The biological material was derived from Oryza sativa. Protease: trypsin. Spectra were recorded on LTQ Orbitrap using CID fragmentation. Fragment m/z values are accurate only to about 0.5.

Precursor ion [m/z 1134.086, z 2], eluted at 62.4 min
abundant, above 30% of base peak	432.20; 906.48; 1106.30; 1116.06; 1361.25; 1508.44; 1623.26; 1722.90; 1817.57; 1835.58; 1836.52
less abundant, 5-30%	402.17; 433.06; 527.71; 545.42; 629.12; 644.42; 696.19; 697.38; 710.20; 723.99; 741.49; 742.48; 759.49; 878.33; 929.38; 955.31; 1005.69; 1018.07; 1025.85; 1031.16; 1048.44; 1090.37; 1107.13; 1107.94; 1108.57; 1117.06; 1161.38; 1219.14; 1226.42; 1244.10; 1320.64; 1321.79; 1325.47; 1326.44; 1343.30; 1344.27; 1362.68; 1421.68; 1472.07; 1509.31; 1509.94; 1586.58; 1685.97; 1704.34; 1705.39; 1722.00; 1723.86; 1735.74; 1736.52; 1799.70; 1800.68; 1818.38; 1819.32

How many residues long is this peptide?
Its length is 21 residues.

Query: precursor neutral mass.
Neutral mass: 2266.157 Da; formula: (m/z − 1.00728) × 2.

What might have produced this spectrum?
{"VDTESNISTTLTVFDVLPSTK": 0.99}

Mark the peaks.
mz,ion
1508.44,b14 or y14
906.48,y8
432.20,y4
1106.30,y10
1722.90,b16
1107.13,y10 iso1
644.42,y6
759.49,y7
929.38,b9-H2O
1320.64,y12
545.42,y5
1005.69,y9
742.48,b7-NH3 or y7-NH3
1161.38,b11
1421.68,y13
1723.86,b16 iso1
1048.44,b10
1321.79,y12 iso1
1735.74,y16
433.06,y4 iso1
1018.07,y19-H2O^2+
629.12,b6-NH3